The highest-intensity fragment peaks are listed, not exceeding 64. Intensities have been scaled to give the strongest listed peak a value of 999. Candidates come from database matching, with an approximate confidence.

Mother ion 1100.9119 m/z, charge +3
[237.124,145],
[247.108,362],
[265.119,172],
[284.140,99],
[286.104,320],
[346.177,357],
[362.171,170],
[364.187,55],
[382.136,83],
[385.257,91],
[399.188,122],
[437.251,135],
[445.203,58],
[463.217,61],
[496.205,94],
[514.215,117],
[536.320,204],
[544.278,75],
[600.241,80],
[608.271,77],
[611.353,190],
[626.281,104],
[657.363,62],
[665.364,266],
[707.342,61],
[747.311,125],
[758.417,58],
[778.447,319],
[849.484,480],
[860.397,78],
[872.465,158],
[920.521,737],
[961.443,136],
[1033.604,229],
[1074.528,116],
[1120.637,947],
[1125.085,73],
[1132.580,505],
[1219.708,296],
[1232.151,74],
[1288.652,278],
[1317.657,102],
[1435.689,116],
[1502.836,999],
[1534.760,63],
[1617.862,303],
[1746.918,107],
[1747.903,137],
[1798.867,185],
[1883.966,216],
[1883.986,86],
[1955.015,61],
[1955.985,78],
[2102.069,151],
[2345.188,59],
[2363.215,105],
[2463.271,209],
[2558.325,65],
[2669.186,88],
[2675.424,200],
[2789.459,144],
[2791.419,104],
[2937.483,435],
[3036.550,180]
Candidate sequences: {"YTVFDVLTLFFAHEDPWVSLAALEVYVR": "90%"}
Modifications: none
Molecular formula: C160H230N34O42
Theoretical neutral mass: 3299.6907 Da
Mass error: +7.0 ppm
Intensity explained: 64%
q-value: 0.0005
Protein's organism: Sordaria macrospora
Assignments: {"237.124": "a2", "247.108": "b2-H2O", "265.119": "b2", "284.140": "internal-PW", "346.177": "b3-H2O", "362.171": "internal-VFD", "364.187": "b3", "382.136": "internal-HED", "437.251": "y3", "463.217": "internal-TVFD", "536.320": "y4", "608.271": "b5-H2O", "626.281": "b5", "665.364": "y5", "707.342": "b6-H2O", "778.447": "y6", "849.484": "y7", "920.521": "y8", "1033.604": "y9", "1120.637": "y10", "1219.708": "y11", "1502.836": "y13", "1617.862": "y14", "1746.918": "y15", "1798.867": "b15", "1883.966": "y16", "1955.015": "y17", "2102.069": "y18", "2345.188": "y20-NH3", "2463.271": "y21", "2558.325": "y22-H2O", "2675.424": "y23"}

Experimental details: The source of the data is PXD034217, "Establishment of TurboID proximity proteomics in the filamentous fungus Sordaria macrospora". The specimen is from Sordaria macrospora. Experimental condition: material: mycelium; medium: Sordaria Westergaard's medium with 50 nM biotin and 40 mg/L arginine; time: 4 days growth; treatment: biotin boost 10 µM, 30 min; extract: biotin affinity purification (Strep-Tactin). The digest was prepared with trypsin. Acquisition was done on Q Exactive HF. Note that fragments of known charge are reported as if singly charged.